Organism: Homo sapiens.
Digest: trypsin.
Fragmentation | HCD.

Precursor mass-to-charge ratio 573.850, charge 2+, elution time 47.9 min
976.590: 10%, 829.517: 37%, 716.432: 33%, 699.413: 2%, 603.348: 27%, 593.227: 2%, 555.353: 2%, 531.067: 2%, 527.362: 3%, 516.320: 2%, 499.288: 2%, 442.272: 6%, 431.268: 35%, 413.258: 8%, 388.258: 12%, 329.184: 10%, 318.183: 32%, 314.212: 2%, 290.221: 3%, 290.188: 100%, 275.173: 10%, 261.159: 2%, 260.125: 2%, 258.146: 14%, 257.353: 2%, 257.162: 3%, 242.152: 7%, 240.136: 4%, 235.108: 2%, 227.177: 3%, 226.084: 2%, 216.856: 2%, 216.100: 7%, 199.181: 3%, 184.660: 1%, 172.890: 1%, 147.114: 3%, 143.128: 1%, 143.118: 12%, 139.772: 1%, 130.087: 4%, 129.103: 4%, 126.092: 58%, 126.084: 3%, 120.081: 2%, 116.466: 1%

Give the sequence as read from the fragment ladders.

The 2+ precursor ion, m/z 573.850, has neutral mass 1145.685 Da.

y ladder, starting at 19.018 for water plus a proton, read from the C-terminus:
y1 147.114: +128.096 = K
y2 275.173: +128.059 = Q
y3 388.258: +113.085 = L/I
y4 516.320: +128.062 = Q
y5 603.348: +87.028 = S
y6 716.432: +113.084 = L/I
y7 829.517: +113.085 = L/I
y8 976.590: +147.073 = F
From the end of the y ladder to the whole peptide (MH+): 170.10 = a gap (could be A + V, or G + L/I, in either order)

b series, reading in from the N-terminus, initial value a proton (1.007):
b(n) 318.183: +317.176 = residues left unassigned
b(n) 431.268: +113.085 = L/I

Result: <gap 170.10>FLLSQLQK, incomplete where a mass is shown. I and L are not distinguished.

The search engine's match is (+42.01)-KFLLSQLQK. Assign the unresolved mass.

170.10: (+42.01)-K, 170.106 by calculation
Total: 1145.681 Da calculated, 1145.685 Da from the precursor.

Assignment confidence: strong, 95%
Lower-ranked matches: K(+42.01)FLLSQLQK (very weak, 5%)
Peak annotations, taking the likeliest candidate:
- 290.188: a2
- 829.517: y7
- 431.268: b3
- 716.432: y6
- 318.183: b2
- 603.348: y5
- 258.146: y2-NH3
- 388.258: y3
- 143.118: a1
- 275.173: y2
- 976.590: y8
- 329.184: LSQ internal
- 413.258: b3-H2O
- 216.100: SQ internal
- 242.152: QL internal
- 442.272: LLSQ internal
- 129.103: y1-H2O
- 130.087: y1-NH3
- 257.162: y2-H2O
- 147.114: y1
- 199.181: LL-CO internal
- 227.177: LL internal
- 516.320: y4
- 699.413: y6-NH3
- 499.288: y4-NH3
- 120.081: F immonium
- 314.212: LLS internal